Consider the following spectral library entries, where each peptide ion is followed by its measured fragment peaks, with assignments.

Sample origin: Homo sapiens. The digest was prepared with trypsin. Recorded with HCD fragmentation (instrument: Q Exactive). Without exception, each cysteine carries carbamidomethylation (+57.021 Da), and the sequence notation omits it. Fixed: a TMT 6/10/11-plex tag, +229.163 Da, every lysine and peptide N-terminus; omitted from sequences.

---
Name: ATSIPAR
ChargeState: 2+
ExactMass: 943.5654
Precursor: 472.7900
x: [121.040, 136.075, 141.102, 155.092, 158.092, 169.097, 173.150, 175.119, 176.160, 186.124, 186.153, 188.159, 229.129, 230.170, 248.180, 255.145, 266.124, 273.212, 283.176, 285.128, 288.666, 301.207, 326.182, 337.214, 343.209, 359.212, 376.276, 394.219, 402.255, 418.746, 422.215, 426.234, 445.261, 450.777, 456.294, 459.276, 461.291, 463.785, 487.274, 487.308, 489.287, 543.325, 551.013, 553.254, 558.344, 559.304, 561.355, 569.250, 574.377, 584.360, 596.353, 602.370, 630.376, 644.372, 658.372, 692.393, 699.426, 715.410, 725.338, 770.460, 786.446, 787.444, 789.456, 790.454]
ab: [5, 4, 9, 3, 21, 15, 4, 100, 4, 10, 5, 11, 12, 98, 37, 4, 8, 19, 10, 10, 3, 18, 67, 4, 27, 3, 45, 7, 21, 9, 28, 3, 12, 7, 4, 3, 12, 5, 4, 11, 74, 8, 3, 4, 3, 17, 25, 8, 41, 15, 3, 64, 10, 15, 11, 3, 3, 18, 3, 4, 37, 68, 17, 32]
ion: [null, null, "int(PA-CO)", null, "y1-NH3", "int(PA)", null, "y1", null, null, null, null, "y2-NH3", "tag ion", null, null, null, "a1", null, null, null, "b1", "y3-NH3", null, "y3", null, null, null, "b2", null, null, null, null, null, "y4", null, "a3", "parent-H2O++", null, null, "b3", "y5", null, null, null, null, null, null, "a4", "b4-H2O", null, "b4", null, "y6", null, null, "b5", null, null, "b6", null, null, null, null]
Probability correct: 99%

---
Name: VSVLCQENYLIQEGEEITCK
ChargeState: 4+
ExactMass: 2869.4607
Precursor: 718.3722
x: [133.043, 136.076, 178.065, 187.071, 199.181, 215.139, 230.114, 230.170, 240.098, 241.082, 242.150, 244.093, 250.119, 258.108, 259.093, 268.657, 277.155, 278.113, 289.097, 298.104, 301.244, 314.715, 315.130, 316.114, 319.181, 329.239, 349.226, 355.125, 371.193, 376.276, 391.198, 394.730, 409.135, 416.271, 418.140, 426.162, 427.145, 487.344, 497.329, 515.156, 515.339, 523.281, 536.307, 538.307, 555.205, 600.429, 628.424, 637.354, 652.825, 653.322, 661.834, 697.445, 750.439, 760.460, 788.454, 879.481, 916.513, 1045.555, 1065.546, 1159.599, 1194.586, 1305.631, 1322.661, 1435.745]
ab: [17, 20, 5, 18, 5, 5, 4, 28, 8, 20, 8, 4, 6, 18, 6, 9, 4, 6, 11, 14, 5, 7, 5, 10, 7, 13, 4, 4, 4, 56, 7, 6, 4, 23, 4, 6, 5, 13, 7, 4, 64, 7, 76, 4, 5, 5, 82, 100, 4, 7, 36, 8, 20, 6, 29, 9, 14, 15, 8, 19, 5, 5, 14, 9]
ion: ["imm C(cam)", "imm Y", null, "int(EG)", null, "int(IT)", "int(QE-CO)", "tag ion", "int(QE-H2O)", "int(EE-H2O)", "int(IQ)", "int(EN)", "int(NY-CO)", "int(QE)", "int(EE)", "y2++", "int(YL)", "int(NY)", "int(CQ)", "int(EGE-H2O)", "a1", null, "int(QEG)", "int(EGE)", "y3++", "b1", null, null, "int(IQE)", "y1", "int(NYL)", null, null, "b2", "int(CQE)", null, null, "a3", "b3-H2O", null, "b3", null, "y2", null, null, "a4", "b4", "y3", "y9-H2O++", null, null, null, "y4", "a5", "b5", "y5", "b6", "b7", "y7", "b8", "y8", "b9-NH3", "b9", "b10"]
Probability correct: 95%